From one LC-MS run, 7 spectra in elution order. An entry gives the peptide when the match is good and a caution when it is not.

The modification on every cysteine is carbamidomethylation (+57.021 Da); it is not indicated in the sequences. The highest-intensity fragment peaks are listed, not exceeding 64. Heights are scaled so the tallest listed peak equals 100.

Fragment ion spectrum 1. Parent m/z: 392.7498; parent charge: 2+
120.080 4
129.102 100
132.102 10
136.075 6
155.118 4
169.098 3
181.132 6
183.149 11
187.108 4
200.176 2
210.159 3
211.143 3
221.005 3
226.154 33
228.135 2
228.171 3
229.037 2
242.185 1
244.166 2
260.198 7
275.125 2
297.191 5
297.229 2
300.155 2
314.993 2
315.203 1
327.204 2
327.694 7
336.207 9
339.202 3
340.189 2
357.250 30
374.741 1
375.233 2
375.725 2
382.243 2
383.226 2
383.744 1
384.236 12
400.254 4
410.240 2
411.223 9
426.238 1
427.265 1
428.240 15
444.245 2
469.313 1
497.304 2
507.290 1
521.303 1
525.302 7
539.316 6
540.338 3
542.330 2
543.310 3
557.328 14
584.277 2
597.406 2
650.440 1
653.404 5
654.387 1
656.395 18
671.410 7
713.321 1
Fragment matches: y1 at 132.102, y2 at 260.198, y3 at 357.250, y5 at 557.328, y6 at 656.395, b2 at 228.171, b5 at 525.302, b6 at 653.404, b6^2+ at 327.204, y2-H2O at 242.185, y5-H2O at 539.316, b2-H2O at 210.159, b2-NH3 at 211.143, b3-H2O at 339.202, b3-NH3 at 340.189, b4-H2O at 410.240, b4-NH3 at 411.223, b5-H2O at 507.290, a2 at 200.176, p-H2O^2+ at 383.744, p-NH3^2+ at 384.236, internal APK at 297.191, internal VEA at 300.155, internal EAPK at 426.238
Possible sequences:
1) KVEAPKL (prob. 90%)
Precursor error: -0.5 ppm
Explained intensity: 36%
From protein: Neurofilament medium polypeptide (NEFM, P07197)

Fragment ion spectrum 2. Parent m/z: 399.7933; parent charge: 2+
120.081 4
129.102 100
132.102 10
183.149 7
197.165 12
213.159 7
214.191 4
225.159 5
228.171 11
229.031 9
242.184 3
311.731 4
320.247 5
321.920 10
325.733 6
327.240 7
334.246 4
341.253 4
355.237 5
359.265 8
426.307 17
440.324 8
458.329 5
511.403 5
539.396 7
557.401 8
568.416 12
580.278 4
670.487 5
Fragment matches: y1 at 132.102, y3 at 359.265, y4 at 458.329, y5 at 557.401, y6 at 670.487, b2 at 242.184, b3 at 341.253, b4 at 440.324, b5 at 539.396, b6^2+ at 334.246, y6-NH3^2+ at 327.240, b2-NH3 at 225.159, b6-NH3^2+ at 325.733, a2 at 214.191, internal VVVK at 426.307
Possible sequences:
1) KLVVVKL (prob. 50%)
2) KIVVKVL (prob. 40%)

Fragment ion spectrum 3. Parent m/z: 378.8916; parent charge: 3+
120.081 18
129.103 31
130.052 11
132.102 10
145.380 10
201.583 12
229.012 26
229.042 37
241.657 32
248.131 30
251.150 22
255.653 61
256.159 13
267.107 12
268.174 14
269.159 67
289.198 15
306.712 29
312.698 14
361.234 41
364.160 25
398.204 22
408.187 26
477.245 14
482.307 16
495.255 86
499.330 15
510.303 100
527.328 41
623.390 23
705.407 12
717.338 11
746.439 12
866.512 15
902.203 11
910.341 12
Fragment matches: y1 at 132.102, y2 at 269.159, y3 at 398.204, y4 at 495.255, y4^2+ at 248.131, b4 at 527.328, b7 at 866.512, y2-H2O at 251.150, y4-H2O at 477.245, b2-NH3 at 268.174, b4-NH3 at 510.303, b4-NH3^2+ at 255.653, b5-NH3 at 623.390, a4 at 499.330, internal EH at 267.107, internal PEH at 364.160
Possible sequences:
1) KRLELPEHL (prob. 98%)
Precursor error: -2.4 ppm
Explained intensity: 59%
From protein: Riboflavin kinase (RFK, Q969G6)

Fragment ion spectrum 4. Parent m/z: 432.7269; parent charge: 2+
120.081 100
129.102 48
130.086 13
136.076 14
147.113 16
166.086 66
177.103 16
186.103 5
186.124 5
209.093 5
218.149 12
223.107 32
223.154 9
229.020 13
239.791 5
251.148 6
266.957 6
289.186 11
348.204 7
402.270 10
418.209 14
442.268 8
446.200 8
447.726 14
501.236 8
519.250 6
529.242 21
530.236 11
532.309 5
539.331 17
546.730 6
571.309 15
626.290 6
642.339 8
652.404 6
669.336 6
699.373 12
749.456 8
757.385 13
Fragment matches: y1 at 166.086, y2 at 223.107, b4 at 442.268, b5 at 571.309, b6 at 642.339, b7 at 699.373, Imm-F at 120.081
Possible sequences:
1) KALEEAGF (prob. 80%)

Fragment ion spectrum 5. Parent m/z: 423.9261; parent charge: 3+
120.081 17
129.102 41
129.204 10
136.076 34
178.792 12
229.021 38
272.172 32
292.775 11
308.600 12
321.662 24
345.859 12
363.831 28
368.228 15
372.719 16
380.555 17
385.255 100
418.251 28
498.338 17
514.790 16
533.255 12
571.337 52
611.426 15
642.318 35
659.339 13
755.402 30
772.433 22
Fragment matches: y3 at 385.255, y4 at 498.338, y5 at 611.426, y10^2+ at 571.337, b6 at 659.339, b7 at 772.433, y3-NH3 at 368.228, b6-NH3 at 642.318, b6-NH3^2+ at 321.662, b7-NH3 at 755.402, p-NH3^3+ at 418.251
Possible sequences:
1) KGRSTELIPRL (prob. 90%)
Precursor error: +0.0 ppm
Explained intensity: 53%
From protein: Protein O-GlcNAcase (OGA, O60502)

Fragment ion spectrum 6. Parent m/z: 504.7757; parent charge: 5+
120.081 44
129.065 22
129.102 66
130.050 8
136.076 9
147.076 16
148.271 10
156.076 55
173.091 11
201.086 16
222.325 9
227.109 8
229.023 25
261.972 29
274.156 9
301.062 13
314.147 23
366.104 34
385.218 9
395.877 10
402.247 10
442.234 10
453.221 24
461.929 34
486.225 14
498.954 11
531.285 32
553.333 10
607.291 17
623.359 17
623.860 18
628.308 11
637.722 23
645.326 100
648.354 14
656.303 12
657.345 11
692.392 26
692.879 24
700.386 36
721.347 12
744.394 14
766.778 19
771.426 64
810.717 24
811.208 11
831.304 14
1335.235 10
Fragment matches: -
Possible sequences: no peptide assigned

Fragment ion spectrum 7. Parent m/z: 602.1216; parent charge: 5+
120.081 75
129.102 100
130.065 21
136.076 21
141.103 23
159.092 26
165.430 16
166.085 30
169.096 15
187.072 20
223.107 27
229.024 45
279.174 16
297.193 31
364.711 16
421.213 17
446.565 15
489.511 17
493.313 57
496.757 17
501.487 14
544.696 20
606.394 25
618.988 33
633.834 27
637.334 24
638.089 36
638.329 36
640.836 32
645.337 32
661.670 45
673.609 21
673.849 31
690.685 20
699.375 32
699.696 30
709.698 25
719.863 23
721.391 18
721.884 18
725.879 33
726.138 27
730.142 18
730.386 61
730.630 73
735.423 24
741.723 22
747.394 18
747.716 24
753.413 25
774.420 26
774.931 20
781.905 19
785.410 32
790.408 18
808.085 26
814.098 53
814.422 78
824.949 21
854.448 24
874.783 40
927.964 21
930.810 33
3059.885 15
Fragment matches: b3 at 297.193, b5 at 493.313, b6 at 606.394, b15^2+ at 854.448, b16^2+ at 927.964, b16^3+ at 618.988, b17^3+ at 661.670, b18^3+ at 699.375, b20^3+ at 747.394, b22^3+ at 814.098, y2-NH3 at 187.072, y6-NH3 at 637.334, Imm-F at 120.081
Possible sequences:
1) KPAPVLESSFKDRDHFQLGSLSHLLNA (prob. 90%)
Precursor error: -0.2 ppm
Explained intensity: 24%
From protein: AP-3 complex subunit beta-2 (AP3B2, Q13367)

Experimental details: This one is from Homo sapiens. Sample conditions: material: frontal cortex; clinical group: Alzheimer's disease. Proteins were subjected to digestion with Lys-N. Mass spectrometer: Orbitrap Eclipse. Fragmentation method: HCD.